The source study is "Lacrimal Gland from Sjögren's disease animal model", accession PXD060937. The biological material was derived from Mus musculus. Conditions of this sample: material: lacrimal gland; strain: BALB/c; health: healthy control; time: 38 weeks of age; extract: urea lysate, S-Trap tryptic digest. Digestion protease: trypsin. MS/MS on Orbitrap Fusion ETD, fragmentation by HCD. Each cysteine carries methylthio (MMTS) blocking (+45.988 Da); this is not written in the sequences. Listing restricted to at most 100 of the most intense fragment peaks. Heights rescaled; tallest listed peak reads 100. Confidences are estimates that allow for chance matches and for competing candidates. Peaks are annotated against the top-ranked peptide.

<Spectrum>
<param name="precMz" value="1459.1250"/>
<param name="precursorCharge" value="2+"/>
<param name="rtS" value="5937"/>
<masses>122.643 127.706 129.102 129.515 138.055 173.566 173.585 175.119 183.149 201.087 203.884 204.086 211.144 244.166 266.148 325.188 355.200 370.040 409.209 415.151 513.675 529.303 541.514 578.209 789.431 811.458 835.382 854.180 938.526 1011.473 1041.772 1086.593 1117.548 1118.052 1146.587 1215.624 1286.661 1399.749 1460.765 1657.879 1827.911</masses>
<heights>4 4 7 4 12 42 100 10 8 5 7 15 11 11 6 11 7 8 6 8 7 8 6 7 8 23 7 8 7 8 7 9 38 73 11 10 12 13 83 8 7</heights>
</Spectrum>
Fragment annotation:
- y1-H2O, 129.102
- y2, 244.166
- int. PPA, 266.148
- y3-H2O, 355.200
- b3, 370.040
- int. PPACY, 578.209
- y7, 811.458
- y9, 1086.593
- y20^2+, 1117.548
- y20^2+ isotope, 1118.052
- y10, 1215.624
- y11, 1286.661
- y12, 1399.749
Best match: CCAEANPPACYGTVLAEFQPLVEEPK
Assignment confidence: 90%
Molecular formula: C125H193N29O39S6 | Precursor error: +0.7 ppm | Neutral mass: 2916.235 Da